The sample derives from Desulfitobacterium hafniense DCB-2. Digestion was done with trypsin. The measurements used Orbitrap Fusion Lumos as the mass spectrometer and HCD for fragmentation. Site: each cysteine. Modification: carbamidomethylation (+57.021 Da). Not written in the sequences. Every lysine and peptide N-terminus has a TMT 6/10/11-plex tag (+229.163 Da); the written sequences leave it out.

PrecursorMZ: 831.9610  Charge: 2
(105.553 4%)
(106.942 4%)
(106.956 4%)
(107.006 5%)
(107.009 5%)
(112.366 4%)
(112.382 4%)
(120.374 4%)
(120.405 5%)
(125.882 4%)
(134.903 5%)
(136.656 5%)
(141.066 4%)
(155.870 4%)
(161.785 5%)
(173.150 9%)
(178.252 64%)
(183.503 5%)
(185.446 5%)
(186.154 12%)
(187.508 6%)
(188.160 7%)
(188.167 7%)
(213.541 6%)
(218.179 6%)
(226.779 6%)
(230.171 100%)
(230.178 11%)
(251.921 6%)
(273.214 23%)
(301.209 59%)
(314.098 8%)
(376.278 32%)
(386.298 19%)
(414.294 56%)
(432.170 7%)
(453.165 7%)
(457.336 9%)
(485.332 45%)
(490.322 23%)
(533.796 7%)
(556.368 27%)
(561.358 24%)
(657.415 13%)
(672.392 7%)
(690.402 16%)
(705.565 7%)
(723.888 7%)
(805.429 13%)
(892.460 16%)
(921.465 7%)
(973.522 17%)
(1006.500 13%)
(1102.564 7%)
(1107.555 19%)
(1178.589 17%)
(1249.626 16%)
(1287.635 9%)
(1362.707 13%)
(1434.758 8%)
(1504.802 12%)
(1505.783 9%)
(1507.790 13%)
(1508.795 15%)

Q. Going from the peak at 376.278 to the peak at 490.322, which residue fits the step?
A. The gap amounts to 114.044; the matching residue is asparagine (N) at residue mass 114.043.

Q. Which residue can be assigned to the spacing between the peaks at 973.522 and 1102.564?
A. gap=129.042; residue=glutamate (E); residue mass=129.043

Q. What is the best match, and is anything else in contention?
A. ALAATNSDEANK (confidence 0.99)

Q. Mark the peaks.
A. {"intact tag": 230.171, "a1": 273.214, "b1": 301.209, "y1": 376.278, "a2": 386.298, "b2": 414.294, "a3": 457.336, "b3": 485.332, "y2": 490.322, "b4": 556.368, "y3": 561.358, "b5": 657.415, "y4-H2O": 672.392, "y4": 690.402, "y5": 805.429, "y6": 892.460, "b8": 973.522, "y7": 1006.500, "b9": 1102.564, "y8": 1107.555, "y9": 1178.589, "y10": 1249.626, "b11": 1287.635, "y11": 1362.707}

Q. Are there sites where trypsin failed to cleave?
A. Missed cleavages: none.

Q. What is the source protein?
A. Extracellular solute-binding protein family 5 (Dhaf_2550, B8FV68), residues 455 to 466.

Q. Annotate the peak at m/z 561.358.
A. Peak m/z 561.358 -> y3: the last 3 residues (ANK), charge 1+.